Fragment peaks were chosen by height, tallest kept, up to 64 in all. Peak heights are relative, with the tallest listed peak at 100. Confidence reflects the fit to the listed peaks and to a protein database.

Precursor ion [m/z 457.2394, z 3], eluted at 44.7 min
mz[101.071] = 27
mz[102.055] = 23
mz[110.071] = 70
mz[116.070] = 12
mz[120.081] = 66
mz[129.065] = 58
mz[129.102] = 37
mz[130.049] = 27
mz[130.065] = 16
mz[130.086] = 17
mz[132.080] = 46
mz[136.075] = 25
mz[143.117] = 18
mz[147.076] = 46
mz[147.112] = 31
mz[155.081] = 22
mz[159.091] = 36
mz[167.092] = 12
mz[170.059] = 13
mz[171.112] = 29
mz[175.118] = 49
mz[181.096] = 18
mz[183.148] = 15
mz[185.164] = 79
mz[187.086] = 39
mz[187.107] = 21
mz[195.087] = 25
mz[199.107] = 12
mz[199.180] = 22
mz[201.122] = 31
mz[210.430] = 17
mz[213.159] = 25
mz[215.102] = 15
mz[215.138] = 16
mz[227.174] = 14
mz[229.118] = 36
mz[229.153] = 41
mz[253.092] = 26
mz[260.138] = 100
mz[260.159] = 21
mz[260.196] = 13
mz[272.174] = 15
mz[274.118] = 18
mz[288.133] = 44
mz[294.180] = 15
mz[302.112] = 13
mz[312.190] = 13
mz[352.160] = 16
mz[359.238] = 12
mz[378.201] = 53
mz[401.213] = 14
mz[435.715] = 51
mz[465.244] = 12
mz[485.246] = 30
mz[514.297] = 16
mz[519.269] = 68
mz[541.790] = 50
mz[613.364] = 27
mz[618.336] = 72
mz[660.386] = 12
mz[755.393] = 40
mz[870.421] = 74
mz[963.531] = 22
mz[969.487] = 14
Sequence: TWLVDHVC[Carbamidomethyl]AIR (very strong)
Modified residues: carbamidomethylation on C8; Formula: C61H96N18O16S; Calculated mass: 1368.6972 Da; Precursor mass error: -0.6 ppm; Cleavages seen: 8 of 10; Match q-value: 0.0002; Source protein: Serine/threonine-protein phosphatase 2A 65 kDa regulatory subunit A alpha isoform-like (LOC116298252, A0A6P8IC47); Position in protein: 449-459; Precursor neutral mass: 1368.696 Da; Peptide ends: one end was not made by the enzyme
Assignments:
110.071	Imm-H
159.091	Imm-W
175.118	y1
260.138	y4++
288.133	b2
352.160	int VDH
359.238	y3
378.201	y6++
401.213	b3
435.715	y7++
465.244	int LVDH
485.246	y8++
519.269	y4
541.790	y9++
618.336	y5
755.393	y6
870.421	y7
969.487	y8

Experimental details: The sample material stems from Actinia fragacea. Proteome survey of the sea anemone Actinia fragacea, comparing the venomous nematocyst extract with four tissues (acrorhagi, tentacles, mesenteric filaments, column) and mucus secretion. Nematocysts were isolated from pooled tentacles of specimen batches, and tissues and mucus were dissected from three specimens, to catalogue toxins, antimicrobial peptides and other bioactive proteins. The protease used was trypsin. Analysis was carried out on Q Exactive HF.